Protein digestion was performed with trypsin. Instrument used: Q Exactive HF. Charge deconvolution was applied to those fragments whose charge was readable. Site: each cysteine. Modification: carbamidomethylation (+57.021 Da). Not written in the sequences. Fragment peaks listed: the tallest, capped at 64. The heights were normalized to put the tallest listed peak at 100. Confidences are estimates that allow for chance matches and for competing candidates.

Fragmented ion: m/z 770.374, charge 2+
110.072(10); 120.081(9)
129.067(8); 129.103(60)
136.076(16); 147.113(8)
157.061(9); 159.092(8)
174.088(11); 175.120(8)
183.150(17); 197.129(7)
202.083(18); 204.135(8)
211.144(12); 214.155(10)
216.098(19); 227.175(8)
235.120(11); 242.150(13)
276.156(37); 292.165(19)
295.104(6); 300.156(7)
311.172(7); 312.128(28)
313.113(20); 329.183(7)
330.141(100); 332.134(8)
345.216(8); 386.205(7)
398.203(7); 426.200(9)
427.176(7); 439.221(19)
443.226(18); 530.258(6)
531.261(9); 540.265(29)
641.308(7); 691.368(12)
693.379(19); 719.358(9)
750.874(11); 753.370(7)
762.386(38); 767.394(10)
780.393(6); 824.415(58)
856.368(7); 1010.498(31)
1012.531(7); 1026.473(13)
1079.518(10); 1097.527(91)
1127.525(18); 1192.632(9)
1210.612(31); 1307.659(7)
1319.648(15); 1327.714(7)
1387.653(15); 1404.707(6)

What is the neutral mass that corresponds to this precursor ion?
Mass (neutral) 1538.733 Da, computed as (m/z − 1.00728) × 2.

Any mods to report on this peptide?
No modification to report.

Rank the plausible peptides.
1) NSQISWGGGLTYKE	secure, 99%

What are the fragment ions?
136.076  imm Y
159.092  imm W
174.088  a2
202.083  b2
214.155  internal-QI-CO
216.098  internal-SQ
242.150  internal-QI
276.156  y2
292.165  internal-YK
311.172  internal-SQI-H2O
312.128  b3-H2O
313.113  b3-NH3
329.183  internal-SQI
330.141  b3
426.200  b4-NH3
439.221  y3
443.226  b4
530.258  b5
540.265  y4
767.394  y7
824.415  y8
1010.498  y9
1079.518  y10-H2O
1097.527  y10
1210.612  y11

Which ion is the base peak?
m/z 330.141 is identified as b3, representing the first 3 residues (NSQ), charge 1+.

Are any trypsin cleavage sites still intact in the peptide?
After K13; 1 in total.